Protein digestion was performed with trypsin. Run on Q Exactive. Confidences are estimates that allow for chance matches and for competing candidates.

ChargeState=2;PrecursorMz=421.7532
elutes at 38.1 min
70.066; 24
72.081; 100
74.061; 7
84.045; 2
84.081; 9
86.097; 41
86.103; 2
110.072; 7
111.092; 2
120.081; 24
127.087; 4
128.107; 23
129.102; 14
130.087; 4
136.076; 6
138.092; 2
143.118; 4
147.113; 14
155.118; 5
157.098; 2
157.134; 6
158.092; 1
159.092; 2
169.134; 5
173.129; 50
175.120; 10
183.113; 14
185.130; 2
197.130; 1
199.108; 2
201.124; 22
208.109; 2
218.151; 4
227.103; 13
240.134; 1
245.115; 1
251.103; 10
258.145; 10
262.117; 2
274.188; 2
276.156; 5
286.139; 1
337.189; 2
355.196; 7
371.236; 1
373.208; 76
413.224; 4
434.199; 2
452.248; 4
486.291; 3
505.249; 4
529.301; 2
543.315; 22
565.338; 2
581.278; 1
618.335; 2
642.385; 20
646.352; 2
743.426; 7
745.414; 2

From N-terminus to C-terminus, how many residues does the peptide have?
8 residues long.

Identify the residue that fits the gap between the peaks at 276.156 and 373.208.
Observed 97.052, residue mass 97.053, matched to proline (P).

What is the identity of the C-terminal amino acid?
Lysine, written K.

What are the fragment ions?
70.066 is imm. P, 72.081 is imm. V, 74.061 is imm. T, 84.045 is imm. E-18, 84.081 is imm. K-17, 86.097 is imm. L/I, 129.102 is y1-18, 130.087 is y1-17, 147.113 is y1, 157.098 is internal VG, 173.129 is a2, 183.113 is b2-18, 199.108 is internal PE-28, 201.124 is b2, 227.103 is internal PE, 258.145 is y2-18, 276.156 is y2, 355.196 is y3-18, 373.208 is y3, 486.291 is y4, 543.315 is y5, 642.385 is y6, 743.426 is y7

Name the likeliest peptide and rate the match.
VTVGLPEK [99%]

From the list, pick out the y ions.
y1, y2, y3, y4, y5, y6 and y7.

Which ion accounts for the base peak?
Assignment for m/z 72.081: imm. V, i.e. the immonium ion of valine.

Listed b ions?
b2.